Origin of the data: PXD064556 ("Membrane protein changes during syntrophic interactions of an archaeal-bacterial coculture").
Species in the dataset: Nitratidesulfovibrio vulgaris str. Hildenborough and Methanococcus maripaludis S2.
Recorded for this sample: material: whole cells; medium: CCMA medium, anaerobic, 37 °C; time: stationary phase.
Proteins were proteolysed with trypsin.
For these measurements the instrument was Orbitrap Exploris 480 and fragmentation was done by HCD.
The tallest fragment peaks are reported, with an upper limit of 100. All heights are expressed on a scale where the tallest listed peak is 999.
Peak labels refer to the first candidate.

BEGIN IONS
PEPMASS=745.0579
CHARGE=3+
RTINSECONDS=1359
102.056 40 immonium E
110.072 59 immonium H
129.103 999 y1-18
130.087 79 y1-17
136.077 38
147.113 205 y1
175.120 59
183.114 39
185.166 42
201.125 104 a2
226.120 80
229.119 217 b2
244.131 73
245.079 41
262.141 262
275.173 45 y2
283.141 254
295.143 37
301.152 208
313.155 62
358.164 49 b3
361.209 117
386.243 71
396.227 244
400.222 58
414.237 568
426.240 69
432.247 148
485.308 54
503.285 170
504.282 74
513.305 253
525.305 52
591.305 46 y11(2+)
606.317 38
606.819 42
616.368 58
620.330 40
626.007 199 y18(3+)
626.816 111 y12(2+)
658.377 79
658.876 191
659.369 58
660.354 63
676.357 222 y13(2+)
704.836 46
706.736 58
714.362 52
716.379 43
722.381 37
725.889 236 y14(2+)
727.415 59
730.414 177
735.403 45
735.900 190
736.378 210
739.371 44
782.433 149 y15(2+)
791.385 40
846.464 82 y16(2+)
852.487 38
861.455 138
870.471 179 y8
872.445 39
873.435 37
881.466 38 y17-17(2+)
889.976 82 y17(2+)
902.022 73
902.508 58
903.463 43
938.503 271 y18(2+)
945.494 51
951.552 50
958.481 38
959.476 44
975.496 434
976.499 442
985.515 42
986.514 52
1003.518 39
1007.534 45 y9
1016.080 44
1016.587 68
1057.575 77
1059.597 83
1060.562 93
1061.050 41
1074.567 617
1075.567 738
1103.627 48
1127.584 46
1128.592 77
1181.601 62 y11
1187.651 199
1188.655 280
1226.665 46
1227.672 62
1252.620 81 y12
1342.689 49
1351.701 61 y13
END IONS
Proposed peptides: {"LDEPSQLVVASSHPQAEAVQK": 0.98}
Mods: none
Chemical formula: C96H157N27O34
Theoretical neutral mass: 2232.1386 Da
Mass error: +5.9 ppm
Intensity explained: 29%
Backbone bonds with an ion: 13 of 20
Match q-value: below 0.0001
Protein's organism: Nitratidesulfovibrio vulgaris
Precursor neutral mass: 2232.152 Da
Residues the ladder does not order: L1-D2, P14-V19
Probable co-eluting peptide: GDKIVNMNIAAVDK [z=2] - y2 262.141, b3 301.152, y3 361.209, b4 414.237, y4 432.247, y5 503.285, b5 513.305, y6 616.368, y7 730.414, y8 861.455, y9 975.496, b9 985.515, y10 1074.567, y11 1187.651, b12 1226.665